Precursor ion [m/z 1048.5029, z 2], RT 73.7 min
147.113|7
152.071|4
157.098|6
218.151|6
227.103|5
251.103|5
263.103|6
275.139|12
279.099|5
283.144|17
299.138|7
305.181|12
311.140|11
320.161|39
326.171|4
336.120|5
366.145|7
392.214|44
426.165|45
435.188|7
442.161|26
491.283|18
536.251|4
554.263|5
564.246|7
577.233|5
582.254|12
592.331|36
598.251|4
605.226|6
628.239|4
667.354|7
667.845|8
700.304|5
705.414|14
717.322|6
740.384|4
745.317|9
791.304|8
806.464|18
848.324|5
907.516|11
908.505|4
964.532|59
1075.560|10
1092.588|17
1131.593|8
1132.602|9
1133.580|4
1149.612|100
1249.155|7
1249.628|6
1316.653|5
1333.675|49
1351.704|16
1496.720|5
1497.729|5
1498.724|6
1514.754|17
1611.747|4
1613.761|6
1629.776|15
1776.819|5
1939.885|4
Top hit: SYGYFDVWGAGTTVTVSSAK (0.85)
Elemental formula: C96H138N22O31; Calculated monoisotopic mass: 2094.9898 Da; Precursor mass error: +0.7 ppm; Explained intensity: 15%; Backbone bonds with an ion: 7 of 19; Neutral mass: 2094.991 Da; Peptide ends: one end was not made by the enzyme
Fragment annotation: [(147.113, "y1"), (218.151, "y2"), (251.103, "b2"), (305.181, "y3"), (392.214, "y4"), (491.283, "y5"), (592.331, "y6")]

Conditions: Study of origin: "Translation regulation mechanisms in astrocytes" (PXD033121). Sample from Mus musculus. Protein digestion was performed with trypsin. Instrument: Q Exactive HF; fragmentation: HCD.